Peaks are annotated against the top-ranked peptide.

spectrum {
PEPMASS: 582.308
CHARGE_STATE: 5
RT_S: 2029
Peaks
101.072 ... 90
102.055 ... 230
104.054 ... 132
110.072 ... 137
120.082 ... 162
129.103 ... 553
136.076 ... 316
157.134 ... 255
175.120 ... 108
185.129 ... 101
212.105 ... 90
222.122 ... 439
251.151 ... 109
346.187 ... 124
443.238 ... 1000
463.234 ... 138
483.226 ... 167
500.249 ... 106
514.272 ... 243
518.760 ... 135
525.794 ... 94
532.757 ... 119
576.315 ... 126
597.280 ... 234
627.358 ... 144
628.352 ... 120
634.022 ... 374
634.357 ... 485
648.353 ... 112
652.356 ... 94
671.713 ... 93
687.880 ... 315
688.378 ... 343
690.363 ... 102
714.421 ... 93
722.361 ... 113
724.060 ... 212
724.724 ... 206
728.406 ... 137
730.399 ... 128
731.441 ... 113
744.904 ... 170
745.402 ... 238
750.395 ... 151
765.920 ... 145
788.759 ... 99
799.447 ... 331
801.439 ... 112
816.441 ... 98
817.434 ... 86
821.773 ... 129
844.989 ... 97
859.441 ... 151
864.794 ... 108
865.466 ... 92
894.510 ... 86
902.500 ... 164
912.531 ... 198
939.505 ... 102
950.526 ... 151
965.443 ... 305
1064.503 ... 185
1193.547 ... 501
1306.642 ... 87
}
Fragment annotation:
- 175.120: y1+
- 346.187: y3+
- 443.238: y4+
- 222.122: y4++
- 514.272: y5+
- 627.358: y6+
- 728.406: y7+
- 799.447: y8+
- 912.531: y9+
- 687.880: y13++
- 744.904: y14++
- 801.439: y15++
- 648.353: y18+++
- 722.361: b7+
- 965.443: b9+
- 483.226: b9++
- 1064.503: b10+
- 532.757: b10++
- 1193.547: b11+
- 597.280: b11++
- 1306.642: b12+
- 894.510: y9-H2O+
- 101.072: a2+
- 157.134: internal IA-CO
- 185.129: internal IA
- 212.105: internal NP
- 251.151: internal IH
- 463.234: internal PDLH
- 576.315: internal PDLHI
- 102.055: imm. E
- 110.072: imm. H
- 688.378: y13++ isotope
- 745.402: y14++ isotope
Leading candidate: AGDIIHDQDVEILNPDLHIATLAPNGR [0.99]
Mods: none | Molecular formula: C126H203N37O42 | Theoretical neutral mass: 2906.4886 Da | Bonds covered: 15 of 26 | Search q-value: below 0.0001 | Measured neutral mass: 2906.504 Da | Order not shown by the fragments: A1-D7, Q8-D9, P15-H18, N25-G26

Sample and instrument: Sample: Desulfofundulus sp. TPOSR. Recorded for this sample: strain: TPOSR (DSM 110707); genome: GCF_011393055.1; material: cells; treatment: lactate (20 mM) as electron donor; time: mid-exponential phase. Enzymatic digestion was performed using trypsin. Mass spectrometer: Orbitrap Exploris 480. Fragmentation method: HCD.